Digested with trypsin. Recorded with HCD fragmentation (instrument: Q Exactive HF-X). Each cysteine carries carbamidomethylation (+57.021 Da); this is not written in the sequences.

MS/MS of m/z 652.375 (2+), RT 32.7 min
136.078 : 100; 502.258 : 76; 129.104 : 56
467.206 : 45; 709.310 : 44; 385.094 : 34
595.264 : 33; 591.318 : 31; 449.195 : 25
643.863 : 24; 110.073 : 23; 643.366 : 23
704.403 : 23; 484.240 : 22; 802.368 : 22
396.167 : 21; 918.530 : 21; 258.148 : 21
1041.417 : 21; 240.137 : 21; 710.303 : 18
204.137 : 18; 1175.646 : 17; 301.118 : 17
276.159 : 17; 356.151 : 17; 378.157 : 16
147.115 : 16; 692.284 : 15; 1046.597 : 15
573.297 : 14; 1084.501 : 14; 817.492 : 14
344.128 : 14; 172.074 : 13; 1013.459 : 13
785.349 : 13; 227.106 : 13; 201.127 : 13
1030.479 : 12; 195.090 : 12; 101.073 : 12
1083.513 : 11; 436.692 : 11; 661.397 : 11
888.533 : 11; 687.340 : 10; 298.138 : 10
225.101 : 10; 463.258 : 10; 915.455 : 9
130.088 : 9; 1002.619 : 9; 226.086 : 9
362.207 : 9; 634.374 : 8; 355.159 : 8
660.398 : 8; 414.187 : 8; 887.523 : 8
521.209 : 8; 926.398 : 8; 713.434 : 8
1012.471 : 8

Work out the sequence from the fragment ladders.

The precursor's neutral mass is 1302.735 Da, given m/z 652.375 and charge 2+.

y series | from C-terminus | start H2O + H+ (19.018):
y1 147.115: +128.097 = K
y2 204.137: +57.022 = G
y4 362.207: +158.070 = a gap, perhaps A + S, or G + T
y5 463.258: +101.051 = T
y? 591.318: +128.060 = a gap, perhaps Q, or A + G
y? 704.403: +113.085 = L/I
y? 817.492: +113.089 = L/I
y? 918.530: +101.038 = T
y? 1046.597: +128.067 = Q
y? 1175.646: +129.049 = E
Step from the final y ion to the whole peptide (MH+): 128.10 = K

b series, N-terminal end first, starting from the mass of a proton (1.007):
b2 258.148: +257.141 = a gap, perhaps E + K, or R + T
b? 713.434: +455.286 = an unresolved gap

From these steps alone: KEQTLL{128.060}T{158.070}GK. Each L may be isoleucine.

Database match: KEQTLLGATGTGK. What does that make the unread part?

- GA: calculated 128.059, observed 128.060
- GT: calculated 158.069, observed 158.070
Peptide mass: 1302.714 Da (calculated).

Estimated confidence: 0.99
What each peak is: immonium Q at 101.07, y1-H2O at 129.10, y1-NH3 at 130.09, y1 at 147.12, y2 at 204.14, b2-H2O at 240.14, b2 at 258.15, y4 at 362.21, y5 at 463.26, y7 at 591.32, parent-H2O++ at 643.37, parent-NH3++ at 643.86, y8 at 704.40, b6 at 713.43, y9 at 817.49, y10 at 918.53, y11 at 1046.60, y12 at 1175.65